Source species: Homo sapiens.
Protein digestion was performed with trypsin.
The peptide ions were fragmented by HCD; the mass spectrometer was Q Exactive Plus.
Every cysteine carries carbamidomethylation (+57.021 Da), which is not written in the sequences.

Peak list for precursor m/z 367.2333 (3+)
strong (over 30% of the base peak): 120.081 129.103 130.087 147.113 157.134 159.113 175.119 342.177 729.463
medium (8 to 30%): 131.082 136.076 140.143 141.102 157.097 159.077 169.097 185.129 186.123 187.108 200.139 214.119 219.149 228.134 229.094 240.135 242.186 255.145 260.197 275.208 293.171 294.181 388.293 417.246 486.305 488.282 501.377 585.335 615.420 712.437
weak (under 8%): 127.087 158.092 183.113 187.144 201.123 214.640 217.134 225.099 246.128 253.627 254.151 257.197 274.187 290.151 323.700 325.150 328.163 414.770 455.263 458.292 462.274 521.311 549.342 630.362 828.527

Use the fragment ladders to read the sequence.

Precursor at m/z 367.2333 and 3+, hence neutral mass 1098.678 Da.

y ladder from the C-terminus, baseline water + proton = 19.018:
y1 147.113: +128.095 = K
y2 275.208: +128.095 = K
y3 388.293: +113.085 = L/I
y4 501.377: +113.084 = L/I
y5 615.420: +114.043 = N
y6 729.463: +114.043 = N
y7 828.527: +99.064 = V
Step from the last y ion to MH+: 271.16 = residues not identified by this step

What the steps support is {271.16}VNNLLKK; they leave the rest open. Mass does not tell L from I, so L stands for either.

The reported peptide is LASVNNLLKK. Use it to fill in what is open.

LAS accounts for the 271.16 gap (calc. 271.153).
Calculated mass 1098.676 Da; observed 1098.678 Da.

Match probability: 0.99
Peak labels: 147.113 -> y1 +K; 275.208 -> y2 +K; 388.293 -> y3 +L; 501.377 -> y4 +L; 615.420 -> y5 +N; 729.463 -> y6 +N; 828.527 -> y7 +V; 414.770 -> y7^2+; 185.129 -> b2 +LA; 129.103 -> y1-H2O; 130.087 -> y1-NH3; 257.197 -> y2-H2O; 712.437 -> y6-NH3; 254.151 -> b3-H2O; 157.134 -> a2; 328.163 -> int VNN; 342.177 -> int NNL; 455.263 -> int NNLL